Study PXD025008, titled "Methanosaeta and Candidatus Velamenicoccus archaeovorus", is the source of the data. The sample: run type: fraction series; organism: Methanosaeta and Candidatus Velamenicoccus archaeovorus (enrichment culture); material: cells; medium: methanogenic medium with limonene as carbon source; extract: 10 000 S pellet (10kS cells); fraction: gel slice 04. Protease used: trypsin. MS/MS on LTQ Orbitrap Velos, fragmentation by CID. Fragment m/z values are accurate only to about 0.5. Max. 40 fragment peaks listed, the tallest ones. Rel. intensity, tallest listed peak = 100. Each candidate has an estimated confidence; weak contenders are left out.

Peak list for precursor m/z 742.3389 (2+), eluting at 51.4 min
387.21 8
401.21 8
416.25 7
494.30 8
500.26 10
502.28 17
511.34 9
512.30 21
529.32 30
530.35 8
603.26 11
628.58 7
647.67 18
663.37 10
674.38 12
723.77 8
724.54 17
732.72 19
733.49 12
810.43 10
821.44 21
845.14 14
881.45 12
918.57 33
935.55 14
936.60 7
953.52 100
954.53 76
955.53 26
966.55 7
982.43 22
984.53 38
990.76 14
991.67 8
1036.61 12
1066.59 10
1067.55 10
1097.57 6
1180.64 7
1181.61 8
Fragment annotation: 387.21 (y3 +PDR); 502.28 (y4 +D); 603.26 (y5 +T); 674.38 (y6 +A); 821.44 (y7 +F); 984.53 (y8 +Y); 401.21 (b4); 500.26 (b5 +V); 663.37 (b6 +Y); 810.43 (b7 +F); 881.45 (b8 +A); 982.43 (b9 +T); 1097.57 (b10 +D); 966.55 (y8-H2O)
Top candidate: DVDAVYFATDPDR, probability 0.99
Formula: C65H94N16O24 | Precursor mass error: +0.4 ppm | Matched intensity: 28% | Bond coverage: 7 of 12